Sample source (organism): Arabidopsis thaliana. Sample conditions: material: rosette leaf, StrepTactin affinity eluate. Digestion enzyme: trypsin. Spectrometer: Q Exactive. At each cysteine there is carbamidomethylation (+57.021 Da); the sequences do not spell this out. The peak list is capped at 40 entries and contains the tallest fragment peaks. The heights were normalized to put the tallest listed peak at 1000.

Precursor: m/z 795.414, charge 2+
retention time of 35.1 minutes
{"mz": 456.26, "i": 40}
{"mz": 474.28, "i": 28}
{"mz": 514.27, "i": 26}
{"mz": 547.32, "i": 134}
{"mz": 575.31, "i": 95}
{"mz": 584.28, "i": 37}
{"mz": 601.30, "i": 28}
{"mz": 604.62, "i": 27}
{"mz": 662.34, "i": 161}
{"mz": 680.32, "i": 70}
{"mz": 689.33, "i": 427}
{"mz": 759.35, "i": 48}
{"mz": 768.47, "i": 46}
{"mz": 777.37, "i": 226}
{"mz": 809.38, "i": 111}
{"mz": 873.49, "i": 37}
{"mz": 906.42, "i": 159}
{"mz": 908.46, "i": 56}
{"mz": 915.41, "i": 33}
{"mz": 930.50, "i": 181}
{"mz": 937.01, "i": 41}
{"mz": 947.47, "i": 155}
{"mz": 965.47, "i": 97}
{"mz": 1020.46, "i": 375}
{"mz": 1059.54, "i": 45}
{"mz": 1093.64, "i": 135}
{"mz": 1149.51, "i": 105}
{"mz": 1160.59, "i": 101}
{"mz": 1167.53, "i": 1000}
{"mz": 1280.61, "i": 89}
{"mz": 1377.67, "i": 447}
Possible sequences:
1. VIPIFNEN[+0.9840]DAISTR (very strong)
Modified residues: deamidation on N8 | Matched intensity: 73% | Backbone bonds with an ion: 8 of 13 | Precursor neutral mass: 1588.813 Da | Stretches of unproven order: V1-I2, A10-R14
Peak assignments:
- 547.32: y5
- 662.34: y6
- 777.37: y7
- 906.42: y8
- 1020.46: y9
- 1167.53: y10
- 584.28: y10^2
- 1280.61: y11
- 1377.67: y12
- 689.33: y12^2
- 759.35: y7-H2O
- 1149.51: y10-H2O
- 680.32: y12-H2O^2
- 601.30: internal PIFNE